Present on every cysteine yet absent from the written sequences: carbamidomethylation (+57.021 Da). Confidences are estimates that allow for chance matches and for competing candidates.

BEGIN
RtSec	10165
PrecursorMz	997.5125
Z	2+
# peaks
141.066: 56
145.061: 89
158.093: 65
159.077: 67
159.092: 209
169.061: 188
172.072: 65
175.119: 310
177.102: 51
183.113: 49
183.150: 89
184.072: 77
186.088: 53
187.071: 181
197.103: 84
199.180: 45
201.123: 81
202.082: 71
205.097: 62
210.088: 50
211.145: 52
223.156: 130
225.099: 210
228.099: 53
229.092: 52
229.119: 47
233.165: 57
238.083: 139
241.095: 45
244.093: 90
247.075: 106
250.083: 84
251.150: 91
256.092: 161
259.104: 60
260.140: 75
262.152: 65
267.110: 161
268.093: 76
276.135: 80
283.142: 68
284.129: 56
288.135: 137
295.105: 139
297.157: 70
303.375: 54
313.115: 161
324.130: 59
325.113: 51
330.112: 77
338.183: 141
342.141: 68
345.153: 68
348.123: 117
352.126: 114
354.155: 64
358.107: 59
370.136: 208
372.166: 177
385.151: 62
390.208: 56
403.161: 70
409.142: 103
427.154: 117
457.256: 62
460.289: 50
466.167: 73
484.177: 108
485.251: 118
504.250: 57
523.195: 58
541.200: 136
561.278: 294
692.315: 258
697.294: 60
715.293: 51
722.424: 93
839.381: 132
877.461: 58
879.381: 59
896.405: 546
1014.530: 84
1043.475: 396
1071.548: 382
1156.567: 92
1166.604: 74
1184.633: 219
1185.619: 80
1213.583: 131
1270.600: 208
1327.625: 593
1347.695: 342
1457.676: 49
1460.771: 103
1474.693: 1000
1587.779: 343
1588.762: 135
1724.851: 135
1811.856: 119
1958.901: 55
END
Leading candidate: MDTWLYLGYEYVTALR
Probability: 90%
Mods: none; Molecular formula: C94H136N20O26S; Calculated mass: 1992.9655 Da; Error: +22.5 ppm; Source protein: Serotransferrin (TF, A0ABI7XZV6); Location: 333-348; Organism: Felis catus; Precursor neutral mass: 1993.010 Da
Peak assignments: 175.119 = y1; 460.289 = y4; 722.424 = y6; 1014.530 = y8; 1071.548 = y9; 1184.633 = y10; 1347.695 = y11; 1460.771 = y12; 247.075 = b2; 348.123 = b3; 158.093 = y1-NH3; 330.112 = b3-H2O; 159.092 = imm. W
Likely interfering peptide: EGSGGGGGMDDIFSHIFGGGLFGFMGNQSR/3 at m/z 997.79, with 187.071 = b2; 262.152 = y2; 390.208 = y3; 504.250 = y4; 561.278 = y5; 692.315 = y6; 839.381 = y7; 896.405 = y8; 1043.475 = y9; 1213.583 = y11; 1270.600 = y12; 1327.625 = y13; 1474.693 = y14; 1587.779 = y15; 1811.856 = y17

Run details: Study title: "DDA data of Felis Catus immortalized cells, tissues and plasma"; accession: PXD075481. Species of origin: Felis catus. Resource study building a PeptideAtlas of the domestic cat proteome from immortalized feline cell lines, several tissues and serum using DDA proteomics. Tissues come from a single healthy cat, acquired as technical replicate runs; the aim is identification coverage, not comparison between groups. Sample conditions: material: brain tissue; health: healthy. The protein sample was treated with trypsin for digestion. Instrument: Q Exactive HF, HCD.